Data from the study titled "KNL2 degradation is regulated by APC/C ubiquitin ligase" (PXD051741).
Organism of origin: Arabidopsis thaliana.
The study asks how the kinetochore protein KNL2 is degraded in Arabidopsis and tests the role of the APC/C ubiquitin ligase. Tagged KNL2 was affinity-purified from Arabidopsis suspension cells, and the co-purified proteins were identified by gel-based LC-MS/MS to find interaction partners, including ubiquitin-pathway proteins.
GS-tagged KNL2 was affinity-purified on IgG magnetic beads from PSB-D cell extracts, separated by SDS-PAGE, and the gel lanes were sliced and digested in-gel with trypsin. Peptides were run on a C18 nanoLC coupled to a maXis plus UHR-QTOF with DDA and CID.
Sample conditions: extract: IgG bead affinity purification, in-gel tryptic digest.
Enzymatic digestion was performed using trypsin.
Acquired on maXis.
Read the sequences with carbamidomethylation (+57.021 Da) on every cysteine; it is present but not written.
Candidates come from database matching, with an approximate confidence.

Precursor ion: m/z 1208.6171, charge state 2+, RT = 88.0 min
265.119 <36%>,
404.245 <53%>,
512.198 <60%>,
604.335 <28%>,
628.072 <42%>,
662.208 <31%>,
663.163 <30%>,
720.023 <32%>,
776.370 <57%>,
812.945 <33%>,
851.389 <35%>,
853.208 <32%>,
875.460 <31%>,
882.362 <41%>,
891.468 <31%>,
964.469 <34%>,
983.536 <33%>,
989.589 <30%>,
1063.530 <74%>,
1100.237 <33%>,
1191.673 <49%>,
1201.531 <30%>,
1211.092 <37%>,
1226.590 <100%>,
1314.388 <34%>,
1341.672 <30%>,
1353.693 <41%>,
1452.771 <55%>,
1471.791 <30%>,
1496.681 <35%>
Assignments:
y4	404.245
y6 +AE	604.335
y8 +GD	776.370
y11 +SSL	1063.530
y12 +Y	1226.590
y14 +LL	1452.771
b8	851.389
b9 +L	964.469
b12 +LLY	1353.693
Likeliest peptide: YAMDLSGLLLLYSSLGDAEGVTK
Certainty: 90%
Formula: C108H174N24O36S | Cleavages seen: 7 of 22 | Measured neutral mass: 2415.220 Da